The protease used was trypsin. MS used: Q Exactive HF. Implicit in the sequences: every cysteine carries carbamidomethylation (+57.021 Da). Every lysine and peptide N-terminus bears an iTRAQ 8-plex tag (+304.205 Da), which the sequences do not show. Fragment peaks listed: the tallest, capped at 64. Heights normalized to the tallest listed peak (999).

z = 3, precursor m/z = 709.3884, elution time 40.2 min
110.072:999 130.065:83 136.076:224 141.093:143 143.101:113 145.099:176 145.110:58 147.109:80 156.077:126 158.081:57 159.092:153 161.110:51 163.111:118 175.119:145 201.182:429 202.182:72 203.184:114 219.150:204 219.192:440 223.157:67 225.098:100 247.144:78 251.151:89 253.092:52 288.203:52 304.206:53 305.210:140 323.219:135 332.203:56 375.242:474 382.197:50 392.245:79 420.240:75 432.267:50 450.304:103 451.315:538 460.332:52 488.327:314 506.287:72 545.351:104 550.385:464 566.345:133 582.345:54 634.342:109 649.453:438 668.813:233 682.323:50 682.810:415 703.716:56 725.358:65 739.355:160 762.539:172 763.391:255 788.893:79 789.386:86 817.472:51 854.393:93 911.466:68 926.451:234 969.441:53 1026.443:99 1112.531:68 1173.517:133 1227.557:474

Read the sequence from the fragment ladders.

A neutral mass of 2125.143 Da follows from the precursor at m/z 709.3884 with charge 3+.

y series (read from the C-terminus; start 19.018, water plus a proton):
y1 451.315: +432.297 = K(+304.21)
y2 550.385: +99.070 = V
y3 649.453: +99.068 = V
y4 762.539: +113.086 = L/I
Remaining mass between the last y ion and MH+: 1363.61 = a gap of unknown composition

With a proton (1.007) as the starting point, the b ladder from the N-terminus reads:
b1 392.245: +391.238 = S with the terminal +304.21
b2 506.287: +114.042 = N
b3 634.342: +128.055 = Q
b4 763.391: +129.049 = E
b5 926.451: +163.060 = Y
b6 1112.531: +186.080 = W
b7 1227.557: +115.026 = D

Joining the ladders at b 1227.557 and y 762.539: 137.06 = H

Peptide matched to the spectrum: SNQEYWDHLVVK, computed mass 2125.142 Da. Note that the steps do not separate L from I.

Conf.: 0.99
Fragment assignments: imm H (110.072); y1+ (451.315); b7+ (1227.557); y2+ (550.385); y3+ (649.453); b8++ (682.810); b4+ (763.391); b5+ (926.451); imm Y (136.076); y4+ (762.539); b9++ (739.355); imm W (159.092); intact tag (305.210); b3+ (634.342); y5++ (450.304); internal DH-CO (225.098); internal HL (251.151); b10++ (788.893); b1+ (392.245); b2+ (506.287); b6+ (1112.531); internal HL-CO (223.157); prec-NH3+++ (703.716); internal DH (253.092)